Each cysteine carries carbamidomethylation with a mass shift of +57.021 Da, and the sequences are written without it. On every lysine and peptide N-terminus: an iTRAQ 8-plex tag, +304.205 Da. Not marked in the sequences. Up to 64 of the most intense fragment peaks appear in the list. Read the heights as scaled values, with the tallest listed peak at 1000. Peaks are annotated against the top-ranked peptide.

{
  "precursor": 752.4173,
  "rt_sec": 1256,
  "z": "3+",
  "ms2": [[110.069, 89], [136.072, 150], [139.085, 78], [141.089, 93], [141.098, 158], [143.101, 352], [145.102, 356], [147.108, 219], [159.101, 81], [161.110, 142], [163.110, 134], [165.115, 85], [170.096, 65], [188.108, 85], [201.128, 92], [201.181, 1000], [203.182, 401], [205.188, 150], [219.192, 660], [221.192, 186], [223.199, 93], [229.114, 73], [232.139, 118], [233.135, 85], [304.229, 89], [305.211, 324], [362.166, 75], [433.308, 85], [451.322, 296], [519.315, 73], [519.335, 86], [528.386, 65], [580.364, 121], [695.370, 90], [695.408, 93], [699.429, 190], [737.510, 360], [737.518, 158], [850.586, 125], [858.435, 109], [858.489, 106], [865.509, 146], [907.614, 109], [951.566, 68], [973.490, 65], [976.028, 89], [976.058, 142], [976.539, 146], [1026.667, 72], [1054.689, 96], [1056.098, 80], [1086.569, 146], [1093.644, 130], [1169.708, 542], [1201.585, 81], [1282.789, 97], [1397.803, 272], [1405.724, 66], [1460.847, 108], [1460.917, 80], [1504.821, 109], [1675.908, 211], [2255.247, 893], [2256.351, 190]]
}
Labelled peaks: {"y1": 451.322, "y2": 580.364, "y4": 858.435, "y5": 973.490, "y6": 1086.569, "y7": 1201.585, "b1": 737.510, "b2": 850.586, "b3": 907.614, "b4": 1054.689, "b5": 1169.708, "b6": 1282.789, "b7": 1397.803, "b7^2+": 699.429, "b9": 1675.908, "y1-H2O": 433.308, "b4-NH3^2+": 519.335, "prec": 2255.247, "cleaved tag": 305.211}
ID: KIGFDLDYDEK
Reliability: confident, 99%
Chemical formula: C82[13C]21H163N22[15N]3O30 | Precursor error: -13.8 ppm | Backbone bonds with an ion: 9 of 10 | Organism: Arachis hypogaea | Neutral mass: 2254.230 Da

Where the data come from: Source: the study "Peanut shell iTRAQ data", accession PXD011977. The biological material was derived from Arachis hypogaea. The digest was prepared with trypsin. The experiment used TripleTOF 5600 as its mass spectrometer.